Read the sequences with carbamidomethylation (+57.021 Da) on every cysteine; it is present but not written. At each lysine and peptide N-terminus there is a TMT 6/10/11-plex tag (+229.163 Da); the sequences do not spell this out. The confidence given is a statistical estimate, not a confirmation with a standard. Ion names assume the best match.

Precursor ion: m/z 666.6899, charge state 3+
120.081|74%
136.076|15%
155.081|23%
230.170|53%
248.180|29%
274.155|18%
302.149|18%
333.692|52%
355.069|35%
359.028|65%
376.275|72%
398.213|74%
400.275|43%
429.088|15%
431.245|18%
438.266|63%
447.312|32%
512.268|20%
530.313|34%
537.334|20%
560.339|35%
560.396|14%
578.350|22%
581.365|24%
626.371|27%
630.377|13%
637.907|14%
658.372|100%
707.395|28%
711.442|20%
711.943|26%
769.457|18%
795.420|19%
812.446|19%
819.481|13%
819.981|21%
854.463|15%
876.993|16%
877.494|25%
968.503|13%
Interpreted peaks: 376.28 y1; 578.35 y2; 707.40 y3; 854.46 y4; 968.50 y5; 431.25 b3; 530.31 b4; 658.37 b5; 812.45 b7; 560.34 y2-H2O; 795.42 b7-NH3; 630.38 a5; 302.15 int(PGF); 120.08 immonium F; 230.17 cleaved tag
Proposed peptide: GGSVQPGFANFEW[Oxidation]K, 0.90
Modified residues: oxidation on W13
Theoretical neutral mass: 1997.0413 Da
Cleavages seen: 9 of 13
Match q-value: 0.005
Protein match: Elongation factor G (fusA, A0A6P1ZPD8)
Residues: 58-71
Protein's organism: Oceanidesulfovibrio marinus
Measured neutral mass: 1997.048 Da

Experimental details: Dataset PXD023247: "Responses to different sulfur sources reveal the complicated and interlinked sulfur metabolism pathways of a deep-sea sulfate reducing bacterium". Source species: Oceanidesulfovibrio marinus. Sample details: run type: fraction series; strain: CS1; material: cells. Digested with trypsin. Note that the data were acquired on Q Exactive Plus with HCD fragmentation.